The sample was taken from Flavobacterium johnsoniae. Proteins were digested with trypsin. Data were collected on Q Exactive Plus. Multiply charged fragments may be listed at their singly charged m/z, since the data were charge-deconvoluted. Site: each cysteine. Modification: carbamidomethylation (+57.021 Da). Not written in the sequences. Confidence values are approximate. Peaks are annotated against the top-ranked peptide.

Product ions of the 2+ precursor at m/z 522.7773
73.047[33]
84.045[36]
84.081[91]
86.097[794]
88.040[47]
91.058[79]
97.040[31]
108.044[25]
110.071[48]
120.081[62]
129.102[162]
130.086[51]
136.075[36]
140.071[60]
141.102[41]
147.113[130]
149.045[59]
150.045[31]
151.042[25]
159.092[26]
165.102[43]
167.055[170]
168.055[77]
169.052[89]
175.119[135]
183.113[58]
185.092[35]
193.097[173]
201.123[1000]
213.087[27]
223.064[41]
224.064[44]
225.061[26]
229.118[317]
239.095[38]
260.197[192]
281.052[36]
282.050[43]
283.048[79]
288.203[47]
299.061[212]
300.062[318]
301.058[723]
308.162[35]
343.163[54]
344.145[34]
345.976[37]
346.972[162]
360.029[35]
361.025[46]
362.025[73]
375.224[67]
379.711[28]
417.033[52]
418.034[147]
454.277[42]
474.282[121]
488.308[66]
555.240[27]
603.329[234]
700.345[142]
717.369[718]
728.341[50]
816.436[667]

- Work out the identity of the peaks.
  84.045 imm. E-H2O, 86.097 imm. L/I, 88.040 a1, 159.092 imm. W, 175.119 y1, 201.123 a2, 229.118 b2, 288.203 y2, 343.163 int(VNE), 474.282 y3, 603.329 y4, 700.345 y5-NH3, 717.369 y5, 816.436 y6

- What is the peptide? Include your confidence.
  DIVNEWIR (confidence 99%)

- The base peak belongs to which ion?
  The annotation at m/z 201.123 is a2, which stands for the first 2 residues (DI), charge 1+, minus CO.

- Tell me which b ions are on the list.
  b2.